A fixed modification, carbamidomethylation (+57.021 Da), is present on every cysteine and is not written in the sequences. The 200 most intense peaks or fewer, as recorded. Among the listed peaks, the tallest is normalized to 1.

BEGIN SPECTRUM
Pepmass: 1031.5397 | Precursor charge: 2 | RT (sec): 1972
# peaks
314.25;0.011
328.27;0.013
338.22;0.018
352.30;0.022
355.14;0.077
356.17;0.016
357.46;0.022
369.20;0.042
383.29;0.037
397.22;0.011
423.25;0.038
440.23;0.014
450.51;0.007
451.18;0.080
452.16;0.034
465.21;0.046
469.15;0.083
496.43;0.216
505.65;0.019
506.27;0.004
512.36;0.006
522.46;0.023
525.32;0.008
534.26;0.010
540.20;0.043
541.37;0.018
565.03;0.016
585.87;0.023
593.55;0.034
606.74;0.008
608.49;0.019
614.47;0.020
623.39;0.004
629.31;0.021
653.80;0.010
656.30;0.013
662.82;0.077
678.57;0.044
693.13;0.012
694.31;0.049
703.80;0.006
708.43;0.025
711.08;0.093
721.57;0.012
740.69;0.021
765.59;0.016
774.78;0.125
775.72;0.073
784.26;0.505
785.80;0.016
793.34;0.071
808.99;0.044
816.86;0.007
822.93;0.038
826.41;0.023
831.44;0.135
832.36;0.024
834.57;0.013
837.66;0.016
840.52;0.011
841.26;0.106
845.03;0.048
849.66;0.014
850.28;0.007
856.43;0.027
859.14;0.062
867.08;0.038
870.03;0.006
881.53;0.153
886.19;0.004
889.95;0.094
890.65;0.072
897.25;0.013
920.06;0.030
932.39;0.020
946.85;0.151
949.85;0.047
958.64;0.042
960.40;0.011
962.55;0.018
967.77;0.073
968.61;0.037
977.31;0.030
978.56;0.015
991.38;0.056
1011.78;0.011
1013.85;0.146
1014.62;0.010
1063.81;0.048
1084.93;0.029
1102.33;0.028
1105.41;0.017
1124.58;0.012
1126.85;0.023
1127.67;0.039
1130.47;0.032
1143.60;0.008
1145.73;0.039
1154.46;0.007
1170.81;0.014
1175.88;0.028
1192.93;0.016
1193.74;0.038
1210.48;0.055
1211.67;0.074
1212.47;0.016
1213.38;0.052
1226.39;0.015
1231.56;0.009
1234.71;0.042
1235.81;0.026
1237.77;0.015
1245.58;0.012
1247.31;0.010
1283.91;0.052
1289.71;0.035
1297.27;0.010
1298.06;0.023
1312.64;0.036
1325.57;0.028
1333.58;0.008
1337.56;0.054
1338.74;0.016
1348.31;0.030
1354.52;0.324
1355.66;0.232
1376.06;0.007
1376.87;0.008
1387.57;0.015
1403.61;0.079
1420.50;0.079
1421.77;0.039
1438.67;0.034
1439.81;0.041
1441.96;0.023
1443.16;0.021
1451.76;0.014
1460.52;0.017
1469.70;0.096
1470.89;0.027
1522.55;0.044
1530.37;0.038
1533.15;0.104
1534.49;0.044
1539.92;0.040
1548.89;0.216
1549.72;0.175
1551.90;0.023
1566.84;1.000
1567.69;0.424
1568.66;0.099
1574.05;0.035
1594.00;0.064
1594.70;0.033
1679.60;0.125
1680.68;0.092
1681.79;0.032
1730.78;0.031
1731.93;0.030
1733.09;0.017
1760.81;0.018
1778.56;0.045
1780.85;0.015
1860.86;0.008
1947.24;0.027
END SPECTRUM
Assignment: GLLVLPDGSSYEGSFAHGKK
Reliability: almost certain
Mods: none
Theoretical neutral mass: 2061.0531 Da
Error: +5.7 ppm
Intensity explained: 50%
Bonds covered: 11 of 19
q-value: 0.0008
Protein's organism: Trypanosoma brucei
Measured neutral mass: 2061.065 Da
Interpreted peaks: 1566.84 is y15, 784.26 is y15++, 1567.69 is y15 13C, 1354.52 is y13, 1355.66 is y13 13C, 496.43 is b5, 1548.89 is y15-H2O, 1549.72 is y15-H2O 13C, 946.85 is y18++, 831.44 is y8, 1679.60 is y16, 774.78 is y15-H2O++ or y7, 1469.70 is y14, 889.95 is y17++, 1680.68 is y16 13C, 469.15 is y4, 1210.48 is y11, 1337.56 is y13-NH3, 540.20 is y5, 383.29 is b4, 593.55 is b6, 1730.78 is b17, 1731.93 is b17 13C, 1470.89 is y14 13C, 708.43 is b7, 832.36 is y8 13C, 541.37 is y5 13C, 1338.74 is y13-NH3 13C

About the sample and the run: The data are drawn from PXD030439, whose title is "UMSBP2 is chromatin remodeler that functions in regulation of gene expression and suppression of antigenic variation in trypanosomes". Sample source (organism): Trypanosoma brucei. Proteins were digested with trypsin. Mass spectrometer: LTQ Orbitrap. Fragmentation method: CID. The fragment scans are low resolution (about ±0.5 m/z).